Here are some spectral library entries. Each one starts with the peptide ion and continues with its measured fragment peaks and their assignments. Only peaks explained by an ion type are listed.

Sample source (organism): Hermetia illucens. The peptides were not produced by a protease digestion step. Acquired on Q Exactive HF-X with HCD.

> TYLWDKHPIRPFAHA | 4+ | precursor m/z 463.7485
1. 136.076 50% imm(Y)
2. 159.091 21% imm(W)
3. 227.113 15% y(2)
4. 237.124 100% a(2)
5. 265.119 12% b(2)
6. 454.761 17% y(8)++
7. 492.270 10% y(12)+++
8. 523.286 12% y(9)++
9. 529.956 9% y(13)+++
10. 542.270 5% y(5)
11. 644.850 11% y(11)++
12. 737.885 7% y(12)++
13. 908.513 46% y(8)
Assignment confidence: very strong, 99%

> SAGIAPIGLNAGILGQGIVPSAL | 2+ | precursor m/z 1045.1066
1. 159.077 10% b(2)
2. 203.139 8% y(2)
3. 216.098 6% b(3)
4. 238.119 21% internal PSA-H2O
5. 242.150 3% internal AGI
6. 243.110 3% internal NAG
7. 256.129 25% internal PSA
8. 268.166 11% internal PIG
9. 282.181 11% internal IAP
10. 284.160 3% internal VPS
11. 285.156 2% internal GLN
12. 290.171 11% y(3)
13. 299.172 3% internal LNA
14. 301.187 7% a(4)
15. 310.212 3% internal IVP
16. 311.172 7% b(4)-H2O
17. 329.182 5% b(4)
18. 339.202 6% internal GIAP
19. 341.217 4% internal GILG
20. 355.196 5% internal VPSA
21. 356.192 6% internal GLNA
22. 369.212 7% y(4)-H2O
23. 372.227 4% a(5)
24. 381.252 4% internal PIGL
25. 382.207 7% b(5)-H2O
26. 387.224 100% y(4)
27. 400.219 8% b(5)
28. 468.281 3% y(5)-H2O
29. 486.293 13% y(5)
30. 495.291 4% internal PIGLN
31. 566.329 8% internal PIGLNA
32. 610.357 4% b(7)
33. 639.379 3% a(8)
34. 667.373 3% b(8)
35. 762.446 2% b(9)-H2O
36. 780.463 6% b(9)
37. 894.505 3% b(10)
38. 965.540 4% b(11)
39. 1005.532 3% b(12)-NH3
40. 1022.570 4% b(12)
41. 1118.626 3% b(13)-NH3
42. 1248.731 4% b(14)
43. 1490.843 4% b(17)
Assignment confidence: very strong, 99%